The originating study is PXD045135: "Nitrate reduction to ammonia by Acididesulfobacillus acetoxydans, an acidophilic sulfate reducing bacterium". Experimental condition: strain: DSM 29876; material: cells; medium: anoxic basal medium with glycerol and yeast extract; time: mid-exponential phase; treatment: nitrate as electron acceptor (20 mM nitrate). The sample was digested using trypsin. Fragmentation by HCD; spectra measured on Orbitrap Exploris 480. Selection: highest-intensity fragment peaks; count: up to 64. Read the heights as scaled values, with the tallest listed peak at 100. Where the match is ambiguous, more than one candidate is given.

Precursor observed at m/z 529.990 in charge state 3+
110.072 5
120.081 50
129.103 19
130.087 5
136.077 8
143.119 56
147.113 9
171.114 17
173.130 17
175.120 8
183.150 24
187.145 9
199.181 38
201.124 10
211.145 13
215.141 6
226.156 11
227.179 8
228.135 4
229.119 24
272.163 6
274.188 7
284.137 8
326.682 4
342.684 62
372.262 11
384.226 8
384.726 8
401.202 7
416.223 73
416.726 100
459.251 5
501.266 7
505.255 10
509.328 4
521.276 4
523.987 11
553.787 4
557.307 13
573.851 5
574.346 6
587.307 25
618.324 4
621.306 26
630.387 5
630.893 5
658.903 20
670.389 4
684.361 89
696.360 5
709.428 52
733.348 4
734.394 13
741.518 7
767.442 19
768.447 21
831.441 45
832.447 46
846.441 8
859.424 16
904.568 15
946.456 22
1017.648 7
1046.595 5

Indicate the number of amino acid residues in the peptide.
It has 14 residues.

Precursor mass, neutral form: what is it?
With 1.00728 as the proton mass, (m/z − 1.00728) × 3 = 1586.948 Da.

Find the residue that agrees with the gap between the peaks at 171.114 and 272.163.
The residue matching the gap of 101.049 is threonine (T), residue mass 101.048.

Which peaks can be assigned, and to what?
y1 147.113; y3 372.262; y7 904.568; y8 1017.648; y8++ 509.328; y9++ 573.851; y10++ 630.387; y11++ 658.903; y12++ 709.428; b2 171.114; b3 272.163; y1-H2O 129.103; y1-NH3 130.087; a2 143.119; p-H2O+++ 523.987; immonium Y 136.077; y10++ isotope 630.893

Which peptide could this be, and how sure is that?
GLTGLEIYKQLPKK
ID confidence: secure, 99%
Looks chimeric with: IDFPGAHFR (2+), giving y1 175.120; b2 229.119; y3 459.251; y5 587.307; y6 684.361; y8 946.456